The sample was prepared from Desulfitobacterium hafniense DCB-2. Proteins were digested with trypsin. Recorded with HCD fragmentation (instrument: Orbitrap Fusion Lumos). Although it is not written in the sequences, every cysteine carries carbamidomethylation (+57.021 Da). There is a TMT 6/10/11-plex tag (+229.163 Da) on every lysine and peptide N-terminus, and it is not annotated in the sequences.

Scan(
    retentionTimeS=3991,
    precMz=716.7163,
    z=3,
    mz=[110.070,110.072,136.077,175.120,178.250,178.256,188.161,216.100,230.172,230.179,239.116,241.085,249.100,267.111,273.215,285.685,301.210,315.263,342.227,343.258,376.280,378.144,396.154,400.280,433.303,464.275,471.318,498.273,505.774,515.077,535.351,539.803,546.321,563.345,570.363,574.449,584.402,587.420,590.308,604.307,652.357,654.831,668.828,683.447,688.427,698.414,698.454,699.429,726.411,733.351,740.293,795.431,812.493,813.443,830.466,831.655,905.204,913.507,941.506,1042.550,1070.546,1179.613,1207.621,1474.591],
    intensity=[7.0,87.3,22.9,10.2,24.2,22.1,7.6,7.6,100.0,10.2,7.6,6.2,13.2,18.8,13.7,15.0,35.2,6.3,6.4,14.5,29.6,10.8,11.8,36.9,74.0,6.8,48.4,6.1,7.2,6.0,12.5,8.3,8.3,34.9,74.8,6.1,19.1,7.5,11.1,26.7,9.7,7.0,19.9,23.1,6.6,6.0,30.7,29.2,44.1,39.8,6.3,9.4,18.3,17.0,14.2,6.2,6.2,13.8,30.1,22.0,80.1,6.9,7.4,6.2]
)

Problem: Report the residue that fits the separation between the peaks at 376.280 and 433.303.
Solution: The peaks are 57.023 apart, matching glycine (G) with residue mass 57.021.

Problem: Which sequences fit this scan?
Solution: LGYYSQEHEELHGK
How sure: 99%

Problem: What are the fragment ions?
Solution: 376.280 is y1; 433.303 is y2; 570.363 is y3; 285.685 is y3++; 683.447 is y4; 342.227 is y4++; 812.493 is y5; 539.803 is y7++; 343.258 is b1; 400.280 is b2; 563.345 is b3; 726.411 is b4; 813.443 is b5; 941.506 is b6; 1070.546 is b7; 604.307 is b8++; 668.828 is b9++; 733.351 is b10++; 795.431 is b5-H2O; 315.263 is a1; 535.351 is a3; 698.414 is a4; 913.507 is a6; 1042.550 is a7; 216.100 is internal SQ; 239.116 is internal EH-CO; 249.100 is internal EH-H2O; 267.111 is internal EH; 378.144 is internal EHE-H2O; 396.154 is internal EHE; 110.072 is imm(H); 136.077 is imm(Y); 230.172 is intact tag

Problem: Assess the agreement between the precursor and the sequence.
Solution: The calculated m/z equals 716.7090; accordingly, the error equals +10.1 ppm.

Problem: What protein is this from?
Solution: ABC transporter related (Dhaf_2470, B8FU84), residues 382 to 395.

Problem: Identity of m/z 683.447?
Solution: The ion observed at m/z 683.447 is y4. It represents the last 4 residues (LHGK), charge 1+.